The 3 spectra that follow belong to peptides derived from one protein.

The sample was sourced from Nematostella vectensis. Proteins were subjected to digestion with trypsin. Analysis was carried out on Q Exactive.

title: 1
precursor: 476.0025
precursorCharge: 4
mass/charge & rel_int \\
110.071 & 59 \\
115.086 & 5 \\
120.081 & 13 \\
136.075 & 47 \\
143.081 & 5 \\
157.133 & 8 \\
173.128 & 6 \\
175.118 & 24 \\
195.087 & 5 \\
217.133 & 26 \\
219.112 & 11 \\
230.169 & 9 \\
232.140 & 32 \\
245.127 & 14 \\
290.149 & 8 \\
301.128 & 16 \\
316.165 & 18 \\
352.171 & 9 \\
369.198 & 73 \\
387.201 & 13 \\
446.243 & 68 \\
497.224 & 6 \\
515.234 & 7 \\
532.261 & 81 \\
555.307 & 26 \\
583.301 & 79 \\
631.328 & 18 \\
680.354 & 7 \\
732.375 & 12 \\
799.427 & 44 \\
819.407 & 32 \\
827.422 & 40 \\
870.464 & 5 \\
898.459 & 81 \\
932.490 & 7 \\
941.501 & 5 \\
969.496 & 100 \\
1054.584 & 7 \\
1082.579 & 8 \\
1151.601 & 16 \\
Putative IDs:
#1 (tmt)-TDHPFAAISTVYHGR [very strong]
Annotated peaks: 175.118 = y1, 232.140 = y2, 369.198 = y3, 532.261 = y4, 631.328 = y5, 316.165 = y5++, 732.375 = y6, 819.407 = y7, 932.490 = y8, 446.243 = b2, 583.301 = b3, 680.354 = b4, 827.422 = b5, 898.459 = b6, 969.496 = b7, 1082.579 = b8, 352.171 = y3-NH3, 515.234 = y4-NH3, 1151.601 = b9-H2O, 555.307 = a3, 799.427 = a5, 870.464 = a6, 941.501 = a7, 1054.584 = a8, 115.086 = int. AA-CO, 143.081 = int. AA, 195.087 = int. HG, 217.133 = int. PF-CO, 219.112 = int. FA, 245.127 = int. PF, 290.149 = int. FAA, 301.128 = int. YH, 387.201 = int. PFAA, 110.071 = H immonium, 120.081 = F immonium, 136.075 = Y immonium, 230.169 = whole tag

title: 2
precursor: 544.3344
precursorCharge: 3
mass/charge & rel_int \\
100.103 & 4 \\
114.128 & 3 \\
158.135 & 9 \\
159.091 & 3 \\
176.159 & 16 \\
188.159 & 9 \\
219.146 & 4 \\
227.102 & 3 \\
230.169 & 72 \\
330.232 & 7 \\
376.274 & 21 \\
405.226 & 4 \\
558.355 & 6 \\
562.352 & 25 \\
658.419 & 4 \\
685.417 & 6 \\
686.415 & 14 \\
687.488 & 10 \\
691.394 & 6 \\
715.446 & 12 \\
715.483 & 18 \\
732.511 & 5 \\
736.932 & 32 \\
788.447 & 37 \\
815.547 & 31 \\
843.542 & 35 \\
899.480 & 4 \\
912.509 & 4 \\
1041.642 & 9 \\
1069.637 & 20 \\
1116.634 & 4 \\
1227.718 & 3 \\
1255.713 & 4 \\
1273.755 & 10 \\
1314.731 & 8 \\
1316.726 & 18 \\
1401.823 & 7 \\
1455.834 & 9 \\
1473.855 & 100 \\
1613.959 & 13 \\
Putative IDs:
#1 (tmt)-QK(tmt)QPEWK(tmt) [very strong]
Annotated peaks: 376.274 = y1, 562.352 = y2, 691.394 = y3, 788.447 = y4, 1273.755 = y6, 715.483 = b2, 843.542 = b3, 1069.637 = b5, 1255.713 = b6, 899.480 = y5-NH3, 330.232 = a1, 687.488 = a2, 815.547 = a3, 1041.642 = a5, 1227.718 = a6, 159.091 = W immonium, 230.169 = whole tag

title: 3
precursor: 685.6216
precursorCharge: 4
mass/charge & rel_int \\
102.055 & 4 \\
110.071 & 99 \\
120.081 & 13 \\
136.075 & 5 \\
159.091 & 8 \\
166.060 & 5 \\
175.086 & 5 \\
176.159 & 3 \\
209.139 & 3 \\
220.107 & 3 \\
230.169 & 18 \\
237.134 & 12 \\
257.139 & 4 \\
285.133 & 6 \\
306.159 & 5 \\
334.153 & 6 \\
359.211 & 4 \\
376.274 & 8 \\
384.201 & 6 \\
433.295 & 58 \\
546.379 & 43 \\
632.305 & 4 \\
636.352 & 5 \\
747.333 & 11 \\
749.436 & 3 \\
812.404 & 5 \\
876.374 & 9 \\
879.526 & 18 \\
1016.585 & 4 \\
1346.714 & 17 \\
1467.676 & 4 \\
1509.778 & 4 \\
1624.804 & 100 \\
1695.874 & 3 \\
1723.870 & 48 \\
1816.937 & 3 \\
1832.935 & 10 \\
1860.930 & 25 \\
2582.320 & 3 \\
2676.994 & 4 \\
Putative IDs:
#1 (tmt)-ESGEDELK(tmt)YDVHFWIGK(tmt) [very strong]
Annotated peaks: 376.274 = y1, 433.295 = y2, 546.379 = y3, 879.526 = y5, 1016.585 = y6, 359.211 = b1, 632.305 = b4, 747.333 = b5, 876.374 = b6, 1346.714 = b8, 1509.778 = b9, 1624.804 = b10, 1723.870 = b11, 1860.930 = b12, 1695.874 = a11, 1832.935 = a12, 209.139 = int. VH-CO, 237.134 = int. VH, 257.139 = int. HF-CO, 285.133 = int. HF, 306.159 = int. FW-CO, 334.153 = int. FW, 384.201 = int. VHF, 636.352 = int. K(tmt)YD, 749.436 = int. LK(tmt)YD, 102.055 = E immonium, 110.071 = H immonium, 120.081 = F immonium, 136.075 = Y immonium, 159.091 = W immonium, 230.169 = whole tag

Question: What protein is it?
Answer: Gelsolin-like domain-containing protein (NEMVEDRAFT_v1g158484, A7RGV0).

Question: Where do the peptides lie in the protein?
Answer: QKQPEWK (7-13), ESGEDELKYDVHFWIGK (83-99), TDHPFAAISTVYHGR (346-360).

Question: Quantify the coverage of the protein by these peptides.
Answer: 11% (39 of 371 residues).